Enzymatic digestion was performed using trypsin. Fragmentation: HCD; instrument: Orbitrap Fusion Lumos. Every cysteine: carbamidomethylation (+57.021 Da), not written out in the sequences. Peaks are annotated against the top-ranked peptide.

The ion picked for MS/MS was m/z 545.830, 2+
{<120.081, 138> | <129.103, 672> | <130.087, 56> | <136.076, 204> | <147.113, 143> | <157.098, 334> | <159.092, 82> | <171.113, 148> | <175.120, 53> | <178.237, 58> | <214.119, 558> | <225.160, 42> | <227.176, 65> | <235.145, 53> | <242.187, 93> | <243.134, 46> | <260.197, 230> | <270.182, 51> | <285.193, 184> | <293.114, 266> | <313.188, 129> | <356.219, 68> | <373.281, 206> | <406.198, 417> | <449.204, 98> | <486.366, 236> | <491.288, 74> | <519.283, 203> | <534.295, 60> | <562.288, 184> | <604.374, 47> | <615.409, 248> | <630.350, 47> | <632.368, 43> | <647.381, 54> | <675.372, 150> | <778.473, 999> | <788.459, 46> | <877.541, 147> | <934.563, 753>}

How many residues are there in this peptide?
Peptide length = 9 residues.

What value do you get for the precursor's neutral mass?
Using (m/z − 1.00728) × 2, the mass is 1089.645 Da.

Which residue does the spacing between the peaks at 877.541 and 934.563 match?
The residue matching the gap of 57.022 is glycine (G), residue mass 57.021.

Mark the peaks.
[(147.11, "y1 +K"), (260.20, "y2 +L"), (373.28, "y3 +L"), (486.37, "y4 +L"), (615.41, "y5 +E"), (778.47, "y6 +Y"), (877.54, "y7 +V"), (934.56, "y8 +G"), (157.10, "b1 +[Carbamyl]-L"), (214.12, "b2 +G"), (313.19, "b3 +V"), (130.09, "y1-NH3"), (242.19, "y2-H2O"), (129.10, "a1"), (285.19, "a3"), (227.18, "LL internal"), (243.13, "EL internal"), (293.11, "YE internal"), (356.22, "ELL internal"), (406.20, "YEL internal"), (449.20, "GVYE internal"), (519.28, "YELL internal"), (136.08, "imm Y")]

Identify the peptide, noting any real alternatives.
[Carbamyl]-LGVYELLLK
Confidence: high